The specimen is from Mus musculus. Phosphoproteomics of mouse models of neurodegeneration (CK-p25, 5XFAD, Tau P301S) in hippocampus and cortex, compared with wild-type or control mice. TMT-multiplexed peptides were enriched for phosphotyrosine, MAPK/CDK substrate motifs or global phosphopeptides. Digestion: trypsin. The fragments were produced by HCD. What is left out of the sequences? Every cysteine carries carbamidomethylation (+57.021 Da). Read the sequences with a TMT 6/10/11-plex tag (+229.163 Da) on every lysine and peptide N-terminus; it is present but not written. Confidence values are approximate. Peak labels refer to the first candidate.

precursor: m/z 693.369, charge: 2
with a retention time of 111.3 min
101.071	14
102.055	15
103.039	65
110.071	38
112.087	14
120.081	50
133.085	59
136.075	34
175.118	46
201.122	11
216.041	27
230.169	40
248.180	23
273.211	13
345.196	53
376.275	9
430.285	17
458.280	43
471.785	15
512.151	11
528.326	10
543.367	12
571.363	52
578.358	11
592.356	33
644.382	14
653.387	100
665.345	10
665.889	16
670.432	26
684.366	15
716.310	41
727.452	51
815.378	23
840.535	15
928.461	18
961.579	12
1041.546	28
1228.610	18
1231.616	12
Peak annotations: 175.118 is y1 +R, 716.310 is y5, 815.378 is y6 +V, 928.461 is y7 +L, 1041.546 is y8 +L, 345.196 is b1 +D, 458.280 is b2 +L, 571.363 is b3 +L, 670.432 is b4 +V, 727.452 is b5 +G, 840.535 is b6 +I, 430.285 is a2, 543.367 is a3, 644.382 is p-H3PO4(2+), 684.366 is p-H2O(2+), 101.071 is immonium Q, 112.087 is immonium R-NH3, 136.075 is immonium Y, 216.041 is immonium Y(ph), 230.169 is cleaved tag
Sequences that fit:
- DLLVGIY(ph)QR: 0.99
Modifications: phosphorylation on Y7
Molecular formula: C57[13C]4H102N14[15N]O19P
Share of listed intensity explained: 52%
Bond coverage: 7 of 8
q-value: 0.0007
Neutral mass: 1384.723 Da